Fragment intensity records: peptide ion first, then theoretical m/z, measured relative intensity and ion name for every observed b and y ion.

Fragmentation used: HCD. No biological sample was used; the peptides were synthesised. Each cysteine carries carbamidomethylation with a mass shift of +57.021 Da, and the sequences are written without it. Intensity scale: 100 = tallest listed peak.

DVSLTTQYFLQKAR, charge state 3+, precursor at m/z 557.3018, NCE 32
175.119,27 "y1"
215.103,56 "b2"
246.156,16 "y2"
302.135,17 "b3"
374.251,19 "y3"
463.266,11 "y7^2"
502.310,41 "y4"
527.296,14 "y8^2"
577.819,43 "y9^2"
615.394,40 "y5"
628.343,98 "y10^2"
684.885,21 "y11^2"
728.401,100 "y12^2"
762.462,75 "y6"
925.525,94 "y7"
1053.584,35 "y8"
1154.632,27 "y9"
1255.679,17 "y10"

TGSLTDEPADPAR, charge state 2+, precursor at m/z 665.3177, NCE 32
159.076,17 "b2"
175.119,12 "y1"
246.108,37 "b3"
246.156,2 "y2"
313.666,2 "y6^2"
343.209,100 "y3"
359.193,5 "b4"
458.236,4 "y4"
460.240,4 "b5"
529.273,5 "y5"
575.267,4 "b6"
626.326,94 "y6"
704.310,4 "b7"
755.368,38 "y7"
870.395,51 "y8"
971.443,70 "y9"
1084.527,10 "y10"
1171.559,4 "y11"

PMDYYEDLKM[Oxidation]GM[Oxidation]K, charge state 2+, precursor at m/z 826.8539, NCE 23
147.113,9 "y1"
229.101,17 "b2"
344.127,76 "b3"
351.170,12 "y3"
498.205,14 "y4"
507.191,22 "b4"
626.300,40 "y5"
655.294,23 "y10^2"
670.254,41 "b5"
712.807,100 "y11^2"
739.384,62 "y6"
778.328,46 "y12^2"
799.297,18 "b6"
854.411,14 "y7"
914.324,23 "b7"
983.454,43 "y8"
1146.517,51 "y9"
1309.580,17 "y10"

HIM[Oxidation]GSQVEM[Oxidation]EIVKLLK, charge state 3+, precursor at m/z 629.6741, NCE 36
147.113,45 "y1"
251.150,34 "b2"
260.197,25 "y2"
271.623,3 "b5^2"
335.652,7 "b6^2"
373.281,20 "y3"
385.187,9 "b7^2"
398.186,8 "b3"
449.708,4 "b8^2"
455.207,18 "b4"
501.376,32 "y4"
523.226,3 "b9^2"
542.239,23 "b5"
587.747,4 "b10^2"
600.444,37 "y5"
609.362,2 "y10^2"
670.298,100 "b6"
713.528,25 "y6"
769.366,47 "b7"
842.571,23 "y7"
898.409,27 "b8"
989.606,13 "y8"
1118.649,8 "y9"
1174.487,9 "b10"

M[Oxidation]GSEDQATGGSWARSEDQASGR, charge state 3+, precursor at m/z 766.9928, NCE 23
205.064,37 "b2"
292.096,14 "b3"
421.139,12 "b4"
503.239,5 "y9^2"
518.268,13 "y5"
536.166,19 "b5"
538.758,8 "y10^2"
631.797,7 "y11^2"
633.295,3 "y6"
664.224,8 "b6"
675.313,5 "y12^2"
703.824,17 "y13^2"
725.804,2 "b14^2"
732.335,66 "y14^2"
735.261,9 "b7"
762.338,3 "y7"
782.859,100 "y15^2"
818.377,98 "y16^2"
833.842,3 "b16^2"
836.309,7 "b8"
882.406,55 "y17^2"
891.355,9 "b17^2"
939.920,70 "y18^2"
1004.441,53 "y19^2"
1047.957,26 "y20^2"
1076.468,21 "y21^2"

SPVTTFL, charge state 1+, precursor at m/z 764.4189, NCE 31
185.092,67 "b2"
279.170,94 "y2"
284.160,100 "b3"
385.208,82 "b4"
486.256,35 "b5"

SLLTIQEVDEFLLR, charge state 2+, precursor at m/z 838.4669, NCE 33
175.119,32 "y1"
201.123,96 "b2"
314.207,14 "b3"
415.255,26 "b4"
548.355,16 "y4"
677.398,44 "y5"
792.425,22 "y6"
891.493,50 "y7"
1020.536,71 "y8"
1148.595,100 "y9"
1261.679,44 "y10"
1362.726,70 "y11"

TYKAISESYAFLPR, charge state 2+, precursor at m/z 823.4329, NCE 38
175.119,10 "y1"
265.118,10 "b2"
272.172,25 "y2"
385.256,8 "y3"
393.213,7 "b3"
464.250,47 "b4"
532.324,7 "y4"
577.334,6 "b5"
603.361,12 "y5"
691.377,6 "y12^2"
766.425,10 "y6"
853.457,38 "y7"
982.499,21 "y8"
1069.531,100 "y9"
1182.615,59 "y10"
1253.652,75 "y11"
1381.747,14 "y12"

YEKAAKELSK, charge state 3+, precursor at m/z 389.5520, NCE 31
147.113,100 "y1"
234.145,92 "y2"
293.113,36 "b2"
302.687,15 "y5^2"
346.192,6 "b6^2"
347.229,64 "y3"
373.724,24 "y7^2"
410.714,14 "b7^2"
437.771,96 "y8^2"
467.256,20 "b8^2"
476.271,83 "y4"
492.245,19 "b4"
502.293,64 "y9^2"
563.282,18 "b5"
604.366,38 "y5"
675.404,51 "y6"
746.441,100 "y7"